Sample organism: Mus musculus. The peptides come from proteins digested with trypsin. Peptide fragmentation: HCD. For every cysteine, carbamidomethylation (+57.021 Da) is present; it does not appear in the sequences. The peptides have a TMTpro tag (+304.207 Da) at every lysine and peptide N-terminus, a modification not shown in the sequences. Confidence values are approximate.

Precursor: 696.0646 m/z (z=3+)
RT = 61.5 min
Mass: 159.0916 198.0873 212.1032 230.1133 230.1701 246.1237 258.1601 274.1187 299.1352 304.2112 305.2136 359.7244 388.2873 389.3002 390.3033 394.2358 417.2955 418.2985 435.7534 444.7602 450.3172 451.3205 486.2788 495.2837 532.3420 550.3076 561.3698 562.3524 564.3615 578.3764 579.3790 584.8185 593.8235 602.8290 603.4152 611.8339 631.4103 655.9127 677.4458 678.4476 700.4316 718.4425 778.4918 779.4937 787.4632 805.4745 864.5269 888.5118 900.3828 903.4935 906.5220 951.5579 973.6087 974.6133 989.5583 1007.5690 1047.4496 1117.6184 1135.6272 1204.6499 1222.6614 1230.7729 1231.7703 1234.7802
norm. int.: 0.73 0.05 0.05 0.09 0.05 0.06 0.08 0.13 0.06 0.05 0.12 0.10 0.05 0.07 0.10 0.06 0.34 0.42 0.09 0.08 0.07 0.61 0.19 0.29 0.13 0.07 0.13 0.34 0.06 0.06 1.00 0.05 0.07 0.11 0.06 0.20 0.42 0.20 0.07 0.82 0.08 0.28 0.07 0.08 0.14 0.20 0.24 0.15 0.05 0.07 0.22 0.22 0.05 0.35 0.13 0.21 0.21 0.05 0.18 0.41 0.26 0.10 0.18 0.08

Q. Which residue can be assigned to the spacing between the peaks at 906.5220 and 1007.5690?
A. They sit 101.0470 apart, and that matches threonine (T) (residue mass 101.0477).

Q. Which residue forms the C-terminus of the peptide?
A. Lysine, symbol K.

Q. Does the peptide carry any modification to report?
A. No, none to report.

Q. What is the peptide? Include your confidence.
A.
- IGGVSSTTQSWVQK (confidence 0.99)

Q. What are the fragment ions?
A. imm. W (159.09), int. TQ-H2O (212.10), int. TQ (230.11), int. SW-CO (246.12), int. SW (274.12), intact tag (305.21), a(1) (390.30), b(1) (418.30), y(1) (451.32), b(3) (532.34), y(2)-H2O (561.37), y(2)-NH3 (562.35), y(2) (579.38), a(4) (603.42), b(4) (631.41), y(3) (678.45), b(5)-H2O (700.43), b(5) (718.44), b(6)-H2O (787.46), b(6) (805.47), y(4) (864.53), b(7)-H2O (888.51), b(7) (906.52), y(5) (951.56), b(8)-H2O (989.56), b(8) (1007.57), b(9)-H2O (1117.62), b(9) (1135.63), b(10)-H2O (1204.65), b(10) (1222.66)

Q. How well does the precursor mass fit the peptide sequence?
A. The computed m/z is 696.0645; the error is therefore +0.2 ppm.

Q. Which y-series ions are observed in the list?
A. y1, y2, y3, y4 and y5.

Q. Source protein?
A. Band 4.1-like protein 3 (Epb41l3, Q9WV92), residues 651 to 664.

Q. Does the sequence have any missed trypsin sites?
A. No missed sites.